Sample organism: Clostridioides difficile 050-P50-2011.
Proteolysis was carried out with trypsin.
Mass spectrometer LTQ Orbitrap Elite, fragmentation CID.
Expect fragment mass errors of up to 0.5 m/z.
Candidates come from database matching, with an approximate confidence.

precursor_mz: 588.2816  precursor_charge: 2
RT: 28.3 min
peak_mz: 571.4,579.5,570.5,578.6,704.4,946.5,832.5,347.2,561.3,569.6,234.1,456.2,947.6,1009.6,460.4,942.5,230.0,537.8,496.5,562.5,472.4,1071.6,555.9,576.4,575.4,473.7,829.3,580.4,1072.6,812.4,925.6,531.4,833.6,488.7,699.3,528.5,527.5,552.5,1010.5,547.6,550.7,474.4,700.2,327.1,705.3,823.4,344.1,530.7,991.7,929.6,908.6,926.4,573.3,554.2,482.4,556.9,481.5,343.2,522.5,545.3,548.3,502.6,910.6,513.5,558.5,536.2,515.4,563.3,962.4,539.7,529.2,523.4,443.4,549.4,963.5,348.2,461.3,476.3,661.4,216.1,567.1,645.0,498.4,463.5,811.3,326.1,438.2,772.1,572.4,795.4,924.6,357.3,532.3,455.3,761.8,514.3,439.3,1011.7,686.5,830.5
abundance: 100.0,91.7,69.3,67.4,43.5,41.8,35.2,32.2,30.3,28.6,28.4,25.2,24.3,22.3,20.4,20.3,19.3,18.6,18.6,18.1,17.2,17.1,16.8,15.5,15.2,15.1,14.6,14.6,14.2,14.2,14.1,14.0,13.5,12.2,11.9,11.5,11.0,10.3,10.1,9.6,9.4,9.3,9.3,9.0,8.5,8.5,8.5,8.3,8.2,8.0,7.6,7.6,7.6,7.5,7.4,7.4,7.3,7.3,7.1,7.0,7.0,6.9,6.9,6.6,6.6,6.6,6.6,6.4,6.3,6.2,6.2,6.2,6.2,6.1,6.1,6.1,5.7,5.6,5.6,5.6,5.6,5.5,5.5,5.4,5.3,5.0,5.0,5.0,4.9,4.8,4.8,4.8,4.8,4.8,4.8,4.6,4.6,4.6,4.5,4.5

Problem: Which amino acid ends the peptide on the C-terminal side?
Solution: Lysine, written K.

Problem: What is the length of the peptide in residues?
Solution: Its length is 10 residues.

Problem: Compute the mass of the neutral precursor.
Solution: Applying (m/z − 1.00728) × 2 yields 1174.549 Da.

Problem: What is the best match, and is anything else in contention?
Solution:
1. NDNQEDIISK, 0.99

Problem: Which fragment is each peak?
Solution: 234.1 is y2; 347.2 is y3; 460.4 is y4; 575.4 is y5; 704.4 is y6; 832.5 is y7; 946.5 is y8; 531.4 is y9(2+); 230.0 is b2; 344.1 is b3; 829.3 is b7; 942.5 is b8; 443.4 is y4-NH3; 686.5 is y6-H2O; 326.1 is b3-H2O; 327.1 is b3-NH3; 455.3 is b4-NH3; 699.3 is b6-NH3; 811.3 is b7-H2O; 812.4 is b7-NH3; 579.5 is precursor-H2O(2+); 461.3 is y4 13C; 705.3 is y6 13C; 833.6 is y7 13C; 947.6 is y8 13C

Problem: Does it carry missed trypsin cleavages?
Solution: No, none.

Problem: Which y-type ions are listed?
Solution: y2, y3, y4, y5, y6, y7, y8 and y9.